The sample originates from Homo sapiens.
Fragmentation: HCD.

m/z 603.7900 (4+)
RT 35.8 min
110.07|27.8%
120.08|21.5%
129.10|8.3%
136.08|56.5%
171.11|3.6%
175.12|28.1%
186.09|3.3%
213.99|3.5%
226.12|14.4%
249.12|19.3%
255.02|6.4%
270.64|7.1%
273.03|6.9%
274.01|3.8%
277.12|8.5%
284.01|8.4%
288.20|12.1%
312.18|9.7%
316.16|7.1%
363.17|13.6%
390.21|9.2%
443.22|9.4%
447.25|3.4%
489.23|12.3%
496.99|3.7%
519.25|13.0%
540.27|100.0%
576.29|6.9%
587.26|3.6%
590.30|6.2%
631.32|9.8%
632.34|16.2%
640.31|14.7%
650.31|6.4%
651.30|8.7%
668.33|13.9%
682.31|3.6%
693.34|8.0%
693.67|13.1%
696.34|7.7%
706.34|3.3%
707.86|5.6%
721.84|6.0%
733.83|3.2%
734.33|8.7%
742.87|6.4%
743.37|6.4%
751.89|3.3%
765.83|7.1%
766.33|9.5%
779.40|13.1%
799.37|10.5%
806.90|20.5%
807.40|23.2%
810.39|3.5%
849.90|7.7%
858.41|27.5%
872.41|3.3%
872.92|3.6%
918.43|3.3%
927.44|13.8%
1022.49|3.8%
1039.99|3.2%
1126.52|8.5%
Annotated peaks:
| m/z | ion |
|---|---|
| 110.07 | Imm-H |
| 136.08 | Imm-Y |
| 171.11 | b2 |
| 175.12 | y1 |
| 226.12 | int PQ |
| 270.64 | y4++ |
| 312.18 | y2 |
| 316.16 | b3-H2O |
| 363.17 | int PQH |
| 443.22 | y3 |
| 540.27 | y4 |
| 651.30 | y5-NH3 |
| 668.33 | y5 |
| 693.67 | y19+++ |
| 696.34 | b6 |
| 707.86 | b14++ |
| 743.37 | b15++ |
| 799.37 | y6 |
| 807.40 | b16++ |
| 810.39 | y15++ |
| 872.92 | b17++ |
| 927.44 | y7 |
| 1039.99 | y19++ |
| 1126.52 | y10 |
Best hit: LGYPQHPGLN(deam)AHGAAQMQPMHR
Confidence: low
Not ruled out: LGYPQ(deam)HPGLNAHGAAQMQPMHR - very low; LGYPQHPGLNAHGAAQMQPMHR with an M+1 precursor - very low